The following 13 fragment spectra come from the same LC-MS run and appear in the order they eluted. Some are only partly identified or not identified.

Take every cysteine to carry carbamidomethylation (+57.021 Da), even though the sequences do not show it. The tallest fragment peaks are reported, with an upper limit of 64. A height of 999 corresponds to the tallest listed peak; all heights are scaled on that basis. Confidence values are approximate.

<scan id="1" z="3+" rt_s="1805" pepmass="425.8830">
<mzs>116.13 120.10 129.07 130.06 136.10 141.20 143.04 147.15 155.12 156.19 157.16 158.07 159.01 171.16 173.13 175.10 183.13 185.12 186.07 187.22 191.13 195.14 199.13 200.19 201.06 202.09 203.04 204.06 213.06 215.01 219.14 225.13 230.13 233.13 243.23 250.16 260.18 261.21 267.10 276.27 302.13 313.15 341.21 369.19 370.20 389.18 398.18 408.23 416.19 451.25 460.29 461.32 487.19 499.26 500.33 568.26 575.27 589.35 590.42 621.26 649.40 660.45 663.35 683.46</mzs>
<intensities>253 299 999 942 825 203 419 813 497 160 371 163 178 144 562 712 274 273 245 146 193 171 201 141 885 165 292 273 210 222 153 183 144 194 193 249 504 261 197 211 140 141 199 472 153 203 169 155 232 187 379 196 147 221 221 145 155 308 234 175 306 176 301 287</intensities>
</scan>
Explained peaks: no ion series assigned
Top hit: none found

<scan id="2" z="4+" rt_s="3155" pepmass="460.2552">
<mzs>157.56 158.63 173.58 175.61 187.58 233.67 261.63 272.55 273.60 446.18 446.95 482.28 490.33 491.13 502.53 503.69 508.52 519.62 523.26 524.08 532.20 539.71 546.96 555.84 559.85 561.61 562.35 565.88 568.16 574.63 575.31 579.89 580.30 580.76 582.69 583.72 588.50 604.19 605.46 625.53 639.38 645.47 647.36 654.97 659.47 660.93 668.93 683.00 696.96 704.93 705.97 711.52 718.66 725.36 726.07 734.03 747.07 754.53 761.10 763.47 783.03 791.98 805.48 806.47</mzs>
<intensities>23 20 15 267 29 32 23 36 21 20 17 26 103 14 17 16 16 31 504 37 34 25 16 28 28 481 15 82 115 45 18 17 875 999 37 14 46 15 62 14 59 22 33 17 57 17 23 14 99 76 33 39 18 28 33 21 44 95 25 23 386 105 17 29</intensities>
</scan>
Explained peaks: no ion series assigned
Top hit: unknown

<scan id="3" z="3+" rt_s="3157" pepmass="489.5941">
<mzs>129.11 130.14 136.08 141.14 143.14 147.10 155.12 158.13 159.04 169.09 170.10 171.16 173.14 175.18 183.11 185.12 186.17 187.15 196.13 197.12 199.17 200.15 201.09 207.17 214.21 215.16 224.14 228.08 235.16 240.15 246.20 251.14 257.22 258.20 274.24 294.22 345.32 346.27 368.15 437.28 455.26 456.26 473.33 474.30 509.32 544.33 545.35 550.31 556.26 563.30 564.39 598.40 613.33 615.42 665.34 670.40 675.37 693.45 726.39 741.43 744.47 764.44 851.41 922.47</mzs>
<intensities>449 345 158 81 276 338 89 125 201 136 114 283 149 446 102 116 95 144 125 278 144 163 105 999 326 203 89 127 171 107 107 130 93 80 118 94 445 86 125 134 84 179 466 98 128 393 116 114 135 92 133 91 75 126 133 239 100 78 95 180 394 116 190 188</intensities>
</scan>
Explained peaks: no ion series assigned
Top hit: no confident match

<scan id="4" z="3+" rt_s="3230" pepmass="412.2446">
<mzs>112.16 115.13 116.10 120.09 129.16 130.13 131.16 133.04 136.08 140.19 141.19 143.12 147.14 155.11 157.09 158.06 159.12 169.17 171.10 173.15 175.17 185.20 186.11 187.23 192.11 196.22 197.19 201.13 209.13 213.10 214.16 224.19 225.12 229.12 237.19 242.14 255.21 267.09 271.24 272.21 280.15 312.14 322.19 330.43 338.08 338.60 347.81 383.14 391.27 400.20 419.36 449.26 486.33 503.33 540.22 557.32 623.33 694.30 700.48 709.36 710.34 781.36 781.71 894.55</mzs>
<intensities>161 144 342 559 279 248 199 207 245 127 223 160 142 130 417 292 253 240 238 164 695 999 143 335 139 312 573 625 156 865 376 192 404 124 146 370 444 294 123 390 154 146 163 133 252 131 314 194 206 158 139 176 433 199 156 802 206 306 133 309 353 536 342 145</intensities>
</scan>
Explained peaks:
157.09: y1-H2O
175.17: y1
185.20: a2
213.10: b2
271.24: b5²⁺
272.21: y2
347.81: y6²⁺
391.27: y7²⁺
486.33: y4
557.32: y5
694.30: y6
781.36: y7
894.55: y8
Top hit: VLQLSHATIPR
Estimated confidence: high, 98%

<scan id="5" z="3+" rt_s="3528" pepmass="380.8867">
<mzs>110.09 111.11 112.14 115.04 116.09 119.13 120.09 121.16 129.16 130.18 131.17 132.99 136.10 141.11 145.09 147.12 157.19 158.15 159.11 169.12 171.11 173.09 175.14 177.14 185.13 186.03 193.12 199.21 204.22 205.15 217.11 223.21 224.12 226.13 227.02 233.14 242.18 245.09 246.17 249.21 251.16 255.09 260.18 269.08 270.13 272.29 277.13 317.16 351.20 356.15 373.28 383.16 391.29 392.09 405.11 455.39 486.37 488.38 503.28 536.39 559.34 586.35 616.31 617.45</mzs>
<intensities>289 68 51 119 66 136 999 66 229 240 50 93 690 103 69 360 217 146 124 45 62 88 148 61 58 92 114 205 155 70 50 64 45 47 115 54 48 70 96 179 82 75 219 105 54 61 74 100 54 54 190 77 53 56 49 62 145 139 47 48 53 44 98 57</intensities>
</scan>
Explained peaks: no ion series assigned
Top hit: no reliable match

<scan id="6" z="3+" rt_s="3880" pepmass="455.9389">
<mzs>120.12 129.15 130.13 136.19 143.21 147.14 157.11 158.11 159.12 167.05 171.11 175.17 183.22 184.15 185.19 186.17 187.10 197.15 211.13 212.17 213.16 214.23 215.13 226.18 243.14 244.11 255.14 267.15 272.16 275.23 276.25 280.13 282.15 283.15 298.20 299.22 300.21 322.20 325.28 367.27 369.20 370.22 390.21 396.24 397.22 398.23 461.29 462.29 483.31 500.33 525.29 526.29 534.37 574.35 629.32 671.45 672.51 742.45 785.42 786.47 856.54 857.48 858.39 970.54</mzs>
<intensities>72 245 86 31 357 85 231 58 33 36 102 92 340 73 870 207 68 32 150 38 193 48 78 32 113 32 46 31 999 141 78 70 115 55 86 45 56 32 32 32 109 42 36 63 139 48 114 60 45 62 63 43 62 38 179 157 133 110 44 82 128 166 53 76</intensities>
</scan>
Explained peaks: no ion series assigned
Top hit: not identified

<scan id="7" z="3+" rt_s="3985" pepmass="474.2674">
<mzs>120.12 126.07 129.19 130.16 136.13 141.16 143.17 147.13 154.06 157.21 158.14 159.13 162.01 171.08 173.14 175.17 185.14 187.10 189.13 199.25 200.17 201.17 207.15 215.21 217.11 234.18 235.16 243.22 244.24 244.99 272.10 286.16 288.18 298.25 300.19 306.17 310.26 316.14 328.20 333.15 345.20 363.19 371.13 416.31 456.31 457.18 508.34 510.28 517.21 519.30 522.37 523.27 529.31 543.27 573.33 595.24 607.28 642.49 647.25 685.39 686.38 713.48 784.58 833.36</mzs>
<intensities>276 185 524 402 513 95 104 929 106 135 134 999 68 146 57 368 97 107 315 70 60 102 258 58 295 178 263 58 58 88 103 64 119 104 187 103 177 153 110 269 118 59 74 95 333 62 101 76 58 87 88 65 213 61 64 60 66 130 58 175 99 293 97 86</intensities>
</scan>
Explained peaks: no ion series assigned
Top hit: unassigned

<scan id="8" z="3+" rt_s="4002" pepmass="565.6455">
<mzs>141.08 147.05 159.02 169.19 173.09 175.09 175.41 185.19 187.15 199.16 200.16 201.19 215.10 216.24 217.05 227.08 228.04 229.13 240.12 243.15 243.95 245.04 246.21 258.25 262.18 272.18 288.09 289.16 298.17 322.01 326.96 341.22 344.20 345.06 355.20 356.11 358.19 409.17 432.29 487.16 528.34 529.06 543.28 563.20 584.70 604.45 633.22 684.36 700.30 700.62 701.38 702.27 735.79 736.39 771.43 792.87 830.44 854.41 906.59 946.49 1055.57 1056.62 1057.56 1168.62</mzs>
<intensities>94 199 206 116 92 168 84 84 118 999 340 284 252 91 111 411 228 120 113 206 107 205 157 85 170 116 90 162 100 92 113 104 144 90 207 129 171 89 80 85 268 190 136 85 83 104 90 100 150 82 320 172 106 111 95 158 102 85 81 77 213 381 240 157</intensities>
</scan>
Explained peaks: no ion series assigned
Top hit: unidentified

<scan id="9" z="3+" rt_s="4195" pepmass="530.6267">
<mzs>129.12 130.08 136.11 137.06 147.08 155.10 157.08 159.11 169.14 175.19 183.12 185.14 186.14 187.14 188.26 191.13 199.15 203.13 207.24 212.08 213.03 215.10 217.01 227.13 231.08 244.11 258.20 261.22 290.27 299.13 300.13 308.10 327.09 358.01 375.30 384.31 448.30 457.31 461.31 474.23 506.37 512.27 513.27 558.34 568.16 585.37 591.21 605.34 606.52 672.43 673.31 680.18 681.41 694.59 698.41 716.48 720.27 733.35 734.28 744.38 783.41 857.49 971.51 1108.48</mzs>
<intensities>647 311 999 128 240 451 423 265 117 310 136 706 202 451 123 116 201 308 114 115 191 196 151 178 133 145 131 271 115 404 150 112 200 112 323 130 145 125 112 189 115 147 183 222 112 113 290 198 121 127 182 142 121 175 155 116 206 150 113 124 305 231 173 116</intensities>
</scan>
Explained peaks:
157.08: a2 or y1-H2O
175.19: y1
185.14: b2
457.31: y4
558.34: y5
673.31: y6
733.35: b7
744.38: y7
857.49: y8
971.51: y9
1108.48: y10
Top hit: IAALLHNLADTPANR
Estimated confidence: high, 99%

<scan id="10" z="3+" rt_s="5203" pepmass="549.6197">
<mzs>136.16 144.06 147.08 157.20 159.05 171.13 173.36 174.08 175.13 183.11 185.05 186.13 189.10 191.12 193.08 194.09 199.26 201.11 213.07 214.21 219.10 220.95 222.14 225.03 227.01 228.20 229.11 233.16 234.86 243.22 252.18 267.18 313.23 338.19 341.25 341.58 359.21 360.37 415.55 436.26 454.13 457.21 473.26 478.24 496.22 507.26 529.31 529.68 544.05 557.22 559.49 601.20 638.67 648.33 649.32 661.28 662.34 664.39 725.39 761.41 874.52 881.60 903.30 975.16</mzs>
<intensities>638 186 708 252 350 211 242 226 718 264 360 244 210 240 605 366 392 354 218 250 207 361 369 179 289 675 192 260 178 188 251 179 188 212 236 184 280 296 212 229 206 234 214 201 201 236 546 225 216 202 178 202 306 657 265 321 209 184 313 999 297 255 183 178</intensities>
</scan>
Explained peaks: no ion series assigned
Top hit: no confident match

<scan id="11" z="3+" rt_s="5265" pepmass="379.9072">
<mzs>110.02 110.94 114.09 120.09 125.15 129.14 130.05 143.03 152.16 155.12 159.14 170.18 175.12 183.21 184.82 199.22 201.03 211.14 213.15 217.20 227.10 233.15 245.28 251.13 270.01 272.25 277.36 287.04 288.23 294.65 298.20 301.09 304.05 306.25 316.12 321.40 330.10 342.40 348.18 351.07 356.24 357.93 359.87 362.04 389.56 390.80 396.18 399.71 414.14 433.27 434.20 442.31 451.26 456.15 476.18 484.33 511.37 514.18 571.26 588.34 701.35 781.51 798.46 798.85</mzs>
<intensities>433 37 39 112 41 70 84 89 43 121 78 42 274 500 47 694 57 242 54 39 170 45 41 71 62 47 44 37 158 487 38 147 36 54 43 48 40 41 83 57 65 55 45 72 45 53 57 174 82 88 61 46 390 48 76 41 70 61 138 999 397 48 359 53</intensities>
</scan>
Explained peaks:
110.02: imm. H
175.12: y1
199.22: a2
227.10: b2
288.23: y2
294.65: y4²⁺
399.71: y6²⁺
433.27: y3-H2O
451.26: y3
571.26: y4-NH3
588.34: y4
701.35: y5
798.46: y6
Top hit: LLLPLHYLR
Estimated confidence: high, 99%

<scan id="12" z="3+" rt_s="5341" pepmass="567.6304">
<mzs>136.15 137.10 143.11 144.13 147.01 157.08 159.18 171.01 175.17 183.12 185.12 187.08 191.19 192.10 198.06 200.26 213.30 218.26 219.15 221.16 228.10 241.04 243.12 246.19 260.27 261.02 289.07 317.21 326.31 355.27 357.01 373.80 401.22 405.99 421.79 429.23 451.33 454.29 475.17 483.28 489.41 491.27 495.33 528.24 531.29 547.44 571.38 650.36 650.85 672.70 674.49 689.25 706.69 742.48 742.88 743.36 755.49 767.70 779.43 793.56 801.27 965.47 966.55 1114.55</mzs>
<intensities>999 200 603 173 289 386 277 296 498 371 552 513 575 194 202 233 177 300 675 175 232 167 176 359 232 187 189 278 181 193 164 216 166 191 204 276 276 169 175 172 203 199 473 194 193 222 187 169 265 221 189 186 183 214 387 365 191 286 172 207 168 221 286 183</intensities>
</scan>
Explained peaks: no ion series assigned
Top hit: none found

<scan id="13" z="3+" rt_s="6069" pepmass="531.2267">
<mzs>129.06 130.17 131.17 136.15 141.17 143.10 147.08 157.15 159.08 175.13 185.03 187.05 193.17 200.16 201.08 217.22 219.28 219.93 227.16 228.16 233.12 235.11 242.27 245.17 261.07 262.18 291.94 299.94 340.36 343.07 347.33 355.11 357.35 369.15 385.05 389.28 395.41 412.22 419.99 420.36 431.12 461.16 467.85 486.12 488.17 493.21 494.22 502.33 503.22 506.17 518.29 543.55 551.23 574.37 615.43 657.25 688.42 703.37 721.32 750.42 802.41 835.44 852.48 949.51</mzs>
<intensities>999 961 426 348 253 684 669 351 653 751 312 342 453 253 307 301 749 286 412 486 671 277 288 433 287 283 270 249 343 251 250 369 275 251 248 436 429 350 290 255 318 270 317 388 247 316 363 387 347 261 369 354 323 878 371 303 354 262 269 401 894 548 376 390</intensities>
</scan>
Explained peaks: no ion series assigned
Top hit: unassigned

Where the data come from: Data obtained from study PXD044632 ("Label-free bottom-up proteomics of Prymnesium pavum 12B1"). Source species: Prymnesium parvum. The proteins underwent trypsin digestion. How were the spectra acquired? On Orbitrap Fusion, using HCD. The fragment scans are low resolution (about ±0.5 m/z).